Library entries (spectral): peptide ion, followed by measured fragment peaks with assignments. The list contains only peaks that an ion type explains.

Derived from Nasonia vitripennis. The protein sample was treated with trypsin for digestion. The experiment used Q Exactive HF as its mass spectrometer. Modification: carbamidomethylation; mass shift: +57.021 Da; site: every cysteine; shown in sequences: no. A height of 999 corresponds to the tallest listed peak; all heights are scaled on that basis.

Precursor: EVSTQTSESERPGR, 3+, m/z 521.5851
```text
159.113; I=56 <int(VS-CO)>
161.091; I=93 <int(ST-CO)>
171.077; I=102 <int(ST-H2O)>
175.119; I=96 <y1>
187.107; I=46 <int(VS)>
189.087; I=61 <int(ST)>
201.123; I=544 <a2>
211.107; I=88 <b2-H2O>
229.118; I=96 <b2>
230.115; I=56 <int(TQ)>
298.139; I=72 <b3-H2O>
329.192; I=93 <y3>
351.188; I=84 <y6++>
459.224; I=233 <y8++>
485.292; I=29 <y4>
509.749; I=631 <y9++>
564.772; I=125 <y10-H2O++>
565.266; I=193 <y10-NH3++>
573.778; I=375 <y10++>
615.297; I=52 <y11-H2O++>
624.304; I=263 <y11++>
658.809; I=73 <y12-H2O++>
659.311; I=75 <y12-NH3++>
667.818; I=999 <y12++>
684.336; I=50 <y6-NH3>
```
Conf.: 99%